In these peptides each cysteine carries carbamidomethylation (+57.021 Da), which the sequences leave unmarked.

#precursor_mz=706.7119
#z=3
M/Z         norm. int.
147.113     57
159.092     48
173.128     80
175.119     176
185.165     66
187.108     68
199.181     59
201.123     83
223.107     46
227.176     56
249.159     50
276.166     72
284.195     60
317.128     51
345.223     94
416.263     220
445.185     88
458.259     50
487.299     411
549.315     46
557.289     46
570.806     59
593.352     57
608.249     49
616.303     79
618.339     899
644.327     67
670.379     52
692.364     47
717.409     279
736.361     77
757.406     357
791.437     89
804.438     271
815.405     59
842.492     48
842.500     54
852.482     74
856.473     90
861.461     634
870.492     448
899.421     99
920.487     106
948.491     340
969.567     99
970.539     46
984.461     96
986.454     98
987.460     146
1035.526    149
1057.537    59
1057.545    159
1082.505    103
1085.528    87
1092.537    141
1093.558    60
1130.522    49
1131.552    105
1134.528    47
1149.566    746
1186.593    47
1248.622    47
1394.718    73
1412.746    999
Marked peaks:
618.339: y6
1149.566: y13
861.461: y9
870.492: b8
487.299: y5
757.406: b7
948.491: y10
717.409: y7
804.438: y8
416.263: y4
175.119: y1
1035.526: y11
1092.537: y12
1131.552: y13-H2O
969.567: b9
345.223: y3
201.123: b2
173.128: a2
616.303: y14-NH3^2
852.482: b8-H2O
187.108: internal-SV
644.327: b6
284.195: internal-GLL
199.181: internal-LL-CO
227.176: internal-LL
842.500: a8
458.259: b4
1248.622: y14
692.364: b15-H2O^2
Peptide call: LSKEEGLLVGGSSGSVMAAAVR
Estimated confidence: very high
Runners-up: n/a
Molecular formula: C89H156N26O31S | Theoretical neutral mass: 2117.1151 Da | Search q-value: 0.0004 | From protein: cystathionine beta-synthase (NEMVEDRAFT_v1g165248, A7S1D2) | Organism: Nematostella vectensis | Order not shown by the fragments: L1-S2, K3-E4, E5-G6, A20-V21

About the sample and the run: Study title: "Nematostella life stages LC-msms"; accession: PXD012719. Organism(s): Nematostella vectensis. Enzyme used for proteolysis: trypsin. The mass spectrometer used for acquisition was Q Exactive. Note that fragments of known charge are reported as if singly charged.